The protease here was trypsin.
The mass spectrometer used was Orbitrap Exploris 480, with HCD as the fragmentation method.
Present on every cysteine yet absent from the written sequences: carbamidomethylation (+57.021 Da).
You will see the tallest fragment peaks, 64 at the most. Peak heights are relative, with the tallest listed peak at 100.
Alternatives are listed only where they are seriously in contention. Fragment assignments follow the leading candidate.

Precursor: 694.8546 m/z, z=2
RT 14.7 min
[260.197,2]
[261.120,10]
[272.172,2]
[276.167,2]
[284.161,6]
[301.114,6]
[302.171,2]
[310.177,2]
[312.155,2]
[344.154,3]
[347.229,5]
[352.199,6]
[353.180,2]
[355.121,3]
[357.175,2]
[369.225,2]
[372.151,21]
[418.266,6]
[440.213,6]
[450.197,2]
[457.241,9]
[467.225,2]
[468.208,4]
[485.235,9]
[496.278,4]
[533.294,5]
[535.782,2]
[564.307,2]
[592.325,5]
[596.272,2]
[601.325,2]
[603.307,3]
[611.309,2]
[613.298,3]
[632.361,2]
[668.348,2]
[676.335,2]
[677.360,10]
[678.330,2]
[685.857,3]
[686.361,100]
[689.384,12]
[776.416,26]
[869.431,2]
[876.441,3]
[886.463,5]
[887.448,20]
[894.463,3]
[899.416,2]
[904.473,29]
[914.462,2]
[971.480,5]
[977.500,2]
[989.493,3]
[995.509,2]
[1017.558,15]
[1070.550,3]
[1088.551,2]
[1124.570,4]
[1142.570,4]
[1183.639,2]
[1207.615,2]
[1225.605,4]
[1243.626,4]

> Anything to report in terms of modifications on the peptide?
None.

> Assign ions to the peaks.
260.197 (y2); 347.229 (y3); 418.266 (y4); 533.294 (y5); 632.361 (y6); 689.384 (y7); 776.416 (y8); 904.473 (y9); 1017.558 (y10); 372.151 (b4); 485.235 (b5); 613.298 (b6); 886.463 (y9-H2O); 887.448 (y9-NH3); 564.307 (y11-H2O++); 1243.626 (y12-NH3); 355.121 (b4-NH3); 467.225 (b5-H2O); 468.208 (b5-NH3); 596.272 (b6-NH3); 344.154 (a4); 457.241 (a5); 685.857 (precursor-H2O++); 301.114 (internal GDQ); 357.175 (internal DQI)

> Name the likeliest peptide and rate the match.
AGDQIQSGVDASIK [99%]

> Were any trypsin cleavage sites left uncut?
The peptide contains none.

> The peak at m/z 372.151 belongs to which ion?
The ion observed at m/z 372.151 is b4. It represents the first 4 residues (AGDQ), charge 1+.

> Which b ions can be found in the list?
b4, b5 and b6.